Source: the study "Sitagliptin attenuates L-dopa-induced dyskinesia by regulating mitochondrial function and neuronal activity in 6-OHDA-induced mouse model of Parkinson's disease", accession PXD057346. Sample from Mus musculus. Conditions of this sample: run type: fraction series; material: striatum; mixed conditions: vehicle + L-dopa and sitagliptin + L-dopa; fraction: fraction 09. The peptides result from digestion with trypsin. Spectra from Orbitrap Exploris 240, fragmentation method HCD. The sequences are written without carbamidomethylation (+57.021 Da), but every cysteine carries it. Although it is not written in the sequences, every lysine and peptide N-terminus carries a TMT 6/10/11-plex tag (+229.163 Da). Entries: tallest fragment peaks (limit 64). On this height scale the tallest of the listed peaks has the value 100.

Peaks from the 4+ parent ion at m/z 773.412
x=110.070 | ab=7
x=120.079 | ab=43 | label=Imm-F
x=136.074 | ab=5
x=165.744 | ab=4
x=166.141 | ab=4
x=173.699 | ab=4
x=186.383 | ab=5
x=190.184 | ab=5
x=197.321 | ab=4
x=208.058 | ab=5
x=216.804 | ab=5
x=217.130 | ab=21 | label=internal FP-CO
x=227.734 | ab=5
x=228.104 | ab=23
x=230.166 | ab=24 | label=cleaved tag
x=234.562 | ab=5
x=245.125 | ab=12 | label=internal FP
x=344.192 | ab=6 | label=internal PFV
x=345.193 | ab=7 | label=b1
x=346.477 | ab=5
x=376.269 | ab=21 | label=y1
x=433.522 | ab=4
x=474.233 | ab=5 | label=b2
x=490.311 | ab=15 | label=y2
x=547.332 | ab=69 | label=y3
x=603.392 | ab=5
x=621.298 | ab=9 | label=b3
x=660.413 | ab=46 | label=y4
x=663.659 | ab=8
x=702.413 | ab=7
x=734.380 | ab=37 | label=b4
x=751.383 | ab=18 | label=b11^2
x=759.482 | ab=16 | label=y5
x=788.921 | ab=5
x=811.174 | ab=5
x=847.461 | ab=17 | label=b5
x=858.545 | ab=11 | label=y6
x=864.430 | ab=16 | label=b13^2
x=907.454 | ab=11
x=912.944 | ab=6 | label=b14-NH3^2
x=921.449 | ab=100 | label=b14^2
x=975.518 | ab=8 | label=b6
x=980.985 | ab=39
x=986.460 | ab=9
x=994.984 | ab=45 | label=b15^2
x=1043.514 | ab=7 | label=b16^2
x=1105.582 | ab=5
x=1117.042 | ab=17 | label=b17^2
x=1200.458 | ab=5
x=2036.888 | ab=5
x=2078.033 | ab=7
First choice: DEFLIQASPRDPENFPFVVLGNK, 99%
Elemental formula: C137[13C]8H222N32[15N]2O40
Matched intensity: 74%
Backbone bonds with an ion: 17 of 22
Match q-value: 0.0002
Protein match: Ras-related protein Rab-7a (Rab7a, P51150)
Position in protein: 104-126
Organism: Mus musculus
Residues the ladder does not order: A7-D11, P12-E13